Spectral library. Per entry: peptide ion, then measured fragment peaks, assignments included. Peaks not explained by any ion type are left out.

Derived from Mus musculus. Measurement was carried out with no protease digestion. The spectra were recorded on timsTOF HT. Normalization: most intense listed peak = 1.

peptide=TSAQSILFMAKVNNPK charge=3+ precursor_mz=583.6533
    moz = 242.113 | h = 0.09 | annotation = b3-18
    moz = 244.165 | h = 0.13 | annotation = y2
    moz = 329.182 | h = 0.13 | annotation = internal-QSI
    moz = 358.207 | h = 0.10 | annotation = y3
    moz = 400.217 | h = 0.07 | annotation = internal-AQSI
    moz = 451.250 | h = 0.13 | annotation = y8(2+)
    moz = 472.251 | h = 0.28 | annotation = y4
    moz = 524.786 | h = 0.29 | annotation = y9(2+)
    moz = 525.288 | h = 0.30 | annotation = y9(2+)+i
    moz = 571.321 | h = 0.21 | annotation = y5
    moz = 577.646 | h = 0.12 | annotation = precursor-18(3+)
    moz = 581.328 | h = 0.39 | annotation = y10(2+)
    moz = 637.871 | h = 0.28 | annotation = y11(2+)
    moz = 681.386 | h = 1.00 | annotation = y12(2+)
    moz = 699.420 | h = 0.44 | annotation = y6
    moz = 736.903 | h = 0.23 | annotation = y13-17(2+)
    moz = 737.402 | h = 0.31 | annotation = y13-17(2+)+i
    moz = 745.416 | h = 0.59 | annotation = y13(2+)
    moz = 770.455 | h = 0.48 | annotation = y7
    moz = 780.936 | h = 0.52 | annotation = y14(2+)
    moz = 781.435 | h = 0.72 | annotation = y14(2+)+i
    moz = 824.449 | h = 0.29 | annotation = y15(2+)
    moz = 901.496 | h = 0.43 | annotation = y8
    moz = 1048.559 | h = 0.34 | annotation = y9
P(correct): 0.99

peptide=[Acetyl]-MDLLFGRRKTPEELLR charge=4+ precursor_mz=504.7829
    moz = 289.084 | h = 0.04 | annotation = b2
    moz = 378.719 | h = 0.04 | annotation = y6(2+)
    moz = 401.282 | h = 0.05 | annotation = y3
    moz = 493.284 | h = 0.08 | annotation = y8(2+)
    moz = 501.297 | h = 0.12 | annotation = y12(3+)
    moz = 530.331 | h = 0.17 | annotation = y4
    moz = 538.990 | h = 0.10 | annotation = y13(3+)
    moz = 539.323 | h = 0.12 | annotation = y13(3+)+i
    moz = 562.343 | h = 0.11 | annotation = y9-18(2+)
    moz = 571.340 | h = 0.07 | annotation = y9(2+)
    moz = 576.683 | h = 0.38 | annotation = y14(3+)
    moz = 615.025 | h = 1.00 | annotation = y15(3+)
    moz = 742.914 | h = 0.04 | annotation = y12-17(2+)
    moz = 743.419 | h = 0.05 | annotation = y12-17(2+)+i
    moz = 756.428 | h = 0.13 | annotation = y6
P(correct): 0.99

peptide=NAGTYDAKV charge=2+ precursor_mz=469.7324
    moz = 246.181 | h = 0.17 | annotation = y2
    moz = 317.219 | h = 0.32 | annotation = y3
    moz = 344.157 | h = 0.17 | annotation = b4
    moz = 380.144 | h = 0.22 | annotation = internal-TYD
    moz = 403.704 | h = 0.17 | annotation = y8-18(2+)
    moz = 432.243 | h = 0.16 | annotation = y4
    moz = 490.198 | h = 0.25 | annotation = b5-17
    moz = 696.354 | h = 0.24 | annotation = y6
    moz = 753.379 | h = 1.00 | annotation = y7
    moz = 824.415 | h = 0.19 | annotation = y8
P(correct): 0.99